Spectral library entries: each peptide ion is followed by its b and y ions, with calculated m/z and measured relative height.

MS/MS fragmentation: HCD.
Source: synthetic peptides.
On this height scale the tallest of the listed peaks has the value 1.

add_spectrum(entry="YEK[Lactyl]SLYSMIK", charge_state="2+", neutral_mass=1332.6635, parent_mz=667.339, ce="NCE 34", mz=[147.113,260.197,293.113,391.237,478.269,493.229,521.286,580.261,641.333,693.345,754.417,841.449,943.441,1041.565,1170.608], ab=[0.37,0.28,0.29,0.15,0.42,0.29,0.09,0.03,0.43,0.03,0.33,1.00,0.07,0.73,0.21], annotation=["y1+","y2+","b2+","y3+","y4+","b3+","y8++","b4+","y5+","b5+","y6+","y7+","b7+","y8+","y9+"])

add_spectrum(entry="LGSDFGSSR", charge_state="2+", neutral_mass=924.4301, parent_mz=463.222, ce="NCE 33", mz=[171.113,175.119,258.145,262.151,277.140,349.183,373.172,406.204,553.273,668.300,755.332,812.353], ab=[0.29,0.08,0.05,0.03,0.03,0.07,0.04,0.50,0.74,0.25,0.40,1.00], annotation=["b2+","y1+","b3+","y2+","y5++","y3+","b4+","y4+","y5+","y6+","y7+","y8+"])

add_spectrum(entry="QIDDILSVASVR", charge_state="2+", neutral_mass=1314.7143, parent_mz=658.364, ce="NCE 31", mz=[175.119,242.150,274.187,357.177,361.219,366.224,432.257,472.204,480.280,531.325,585.288,618.357,698.372,731.441,785.404,844.525,884.472,959.552,1074.579,1187.663], ab=[0.19,0.16,0.03,0.04,0.11,0.01,0.34,0.14,0.01,0.20,0.04,0.87,0.01,1.00,0.01,0.26,0.01,0.19,0.75,0.05], annotation=["y1+","b2+","y2+","b3+","y3+","y7++","y4+","b4+","y9++","y5+","b5+","y6+","b6+","y7+","b7+","y8+","b8+","y9+","y10+","y11+"])

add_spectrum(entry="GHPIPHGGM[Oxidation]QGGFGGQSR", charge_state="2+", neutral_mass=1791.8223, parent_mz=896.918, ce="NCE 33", mz=[195.088,292.140,405.224,694.810,799.878,1154.501,1388.612], ab=[1.00,0.48,0.39,0.26,0.18,0.14,0.41], annotation=["b2+","b3+","b4+","y14++","y16++","y12+","y14+"])

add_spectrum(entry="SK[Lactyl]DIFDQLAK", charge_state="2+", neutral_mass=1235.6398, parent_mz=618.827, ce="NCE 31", mz=[147.113,218.150,288.155,331.234,332.171,361.198,389.685,403.182,453.714,459.293,475.253,510.256,516.266,574.320,575.311,663.335,721.388,778.362,834.472,906.420,949.499,1019.504,1090.542,1149.615], ab=[0.16,0.23,0.61,0.15,0.01,0.01,0.01,0.71,0.01,0.18,0.01,0.01,0.07,0.18,0.20,0.02,0.53,0.01,0.31,0.01,1.00,0.01,0.01,0.01], annotation=["y1+","y2+","b2+","y3+","b5++","y6++","b6++","b3+","b7++","y4+","y8++","b8++","b4+","y5+","y9++","b5+","y6+","b6+","y7+","b7+","y8+","b8+","b9+","y9+"])